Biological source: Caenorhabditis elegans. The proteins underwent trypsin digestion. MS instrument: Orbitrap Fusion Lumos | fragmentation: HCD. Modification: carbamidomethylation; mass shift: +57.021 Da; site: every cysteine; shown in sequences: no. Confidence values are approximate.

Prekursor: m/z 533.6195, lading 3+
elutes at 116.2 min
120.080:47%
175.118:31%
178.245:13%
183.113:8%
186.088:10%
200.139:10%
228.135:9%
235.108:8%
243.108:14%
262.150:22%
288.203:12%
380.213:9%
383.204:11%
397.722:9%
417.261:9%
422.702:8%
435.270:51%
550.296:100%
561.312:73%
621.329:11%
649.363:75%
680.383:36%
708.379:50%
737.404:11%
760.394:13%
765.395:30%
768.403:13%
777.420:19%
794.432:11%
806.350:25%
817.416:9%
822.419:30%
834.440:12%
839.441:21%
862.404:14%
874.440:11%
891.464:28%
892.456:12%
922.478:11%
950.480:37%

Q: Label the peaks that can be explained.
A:
175.118 → y1 +R
288.203 → y2 +I
435.270 → y3 +F
550.296 → y4 +D
649.363 → y5 +V
777.420 → y6 +Q
834.440 → y7 +G
891.464 → y8 +G
417.261 → b3 +RFL
561.312 → b5 +SG
708.379 → b6 +F
765.395 → b7 +G
383.204 → b7++
822.419 → b8 +G
950.480 → b9 +Q
760.394 → y6-NH3
380.213 → y6-H2O++
817.416 → y7-NH3
874.440 → y8-NH3
680.383 → a6
737.404 → a7
794.432 → a8
186.088 → int(GQ)
200.139 → int(QV-CO)
228.135 → int(QV)
243.108 → int(GGQ)
120.080 → immonium F

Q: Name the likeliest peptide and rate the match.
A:
1. RFLSGFGGQVDFIR, probability 0.99